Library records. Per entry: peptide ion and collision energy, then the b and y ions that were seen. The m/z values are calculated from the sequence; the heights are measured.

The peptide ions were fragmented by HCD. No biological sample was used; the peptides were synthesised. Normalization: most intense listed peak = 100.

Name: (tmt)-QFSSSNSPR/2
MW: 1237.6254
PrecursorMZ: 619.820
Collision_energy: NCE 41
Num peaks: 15
175.119 64 y1
272.172 65 y2
358.229 100 b1
359.204 14 y3
473.247 9 y4
505.297 42 b2
560.279 17 y5
592.329 41 b3
647.311 18 y6
679.361 33 b4
734.343 38 y7
766.393 44 b5
880.436 56 b6
881.411 79 y8
967.468 27 b7

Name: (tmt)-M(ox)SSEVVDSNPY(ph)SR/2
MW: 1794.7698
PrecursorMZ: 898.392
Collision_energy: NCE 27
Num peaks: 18
175.119 11 y1
262.151 5 y2
377.206 17 b1
464.238 6 b2
551.270 6 b3
602.233 34 y4
680.312 11 b4
716.276 6 y5
779.381 15 b5
803.308 100 y6
878.449 20 b6
918.335 22 y7
993.476 57 b7
1017.404 7 y8
1080.508 5 b8
1116.472 9 y9
1194.551 23 b9
1419.579 10 y12

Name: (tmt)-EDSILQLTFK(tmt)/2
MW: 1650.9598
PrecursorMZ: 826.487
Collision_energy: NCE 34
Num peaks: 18
359.213 34 b1
376.276 62 y1
474.240 100 b2
523.344 47 y2
561.272 42 b3
624.392 64 y3
674.356 58 b4
737.476 42 y4
787.440 51 b5
865.534 33 y5
915.498 46 b6
978.619 32 y6
1028.583 23 b7
1091.703 6 y7
1129.630 9 b8
1178.735 23 y8
1276.699 4 b9
1293.762 7 y9

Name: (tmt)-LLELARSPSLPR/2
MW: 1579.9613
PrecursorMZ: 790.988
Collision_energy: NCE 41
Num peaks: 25
175.119 79 y1
272.172 56 y2
343.254 100 b1
385.256 14 y3
456.338 49 b2
463.305 22 b6^2+
472.288 6 y4
498.801 28 y9^2+
506.821 6 b7^2+
563.322 6 y10^2+
569.341 45 y5
585.381 98 b3
598.864 34 b9^2+
655.406 18 b10^2+
656.373 32 y6
698.465 51 b4
703.932 14 b11^2+
769.502 42 b5
925.603 15 b6
996.595 24 y9
1012.635 9 b7
1196.720 18 b9
1238.722 12 y11
1309.804 16 b10
1406.857 41 b11

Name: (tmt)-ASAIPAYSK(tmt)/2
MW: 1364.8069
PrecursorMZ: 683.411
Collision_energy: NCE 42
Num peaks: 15
301.207 19 b1
376.276 16 y1
388.239 41 b2
459.276 100 b3
463.308 22 y2
572.361 41 b4
626.371 14 y3
669.413 2 b5
697.408 7 y4
740.450 5 b6
794.461 58 y5
903.514 1 b7
907.545 3 y6
978.582 1 y7
1065.614 2 y8

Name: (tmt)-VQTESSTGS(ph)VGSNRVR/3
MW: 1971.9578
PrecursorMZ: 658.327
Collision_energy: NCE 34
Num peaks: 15
175.119 100 y1
215.648 8 y3^2+
272.669 8 y4^2+
274.187 9 y2
316.185 6 y5^2+
329.239 31 b1
344.696 50 y6^2+
394.230 69 y7^2+
457.297 19 b2
558.345 19 b3
687.387 43 b4
688.385 28 y6
774.419 45 b5
861.452 43 b6
962.499 13 b7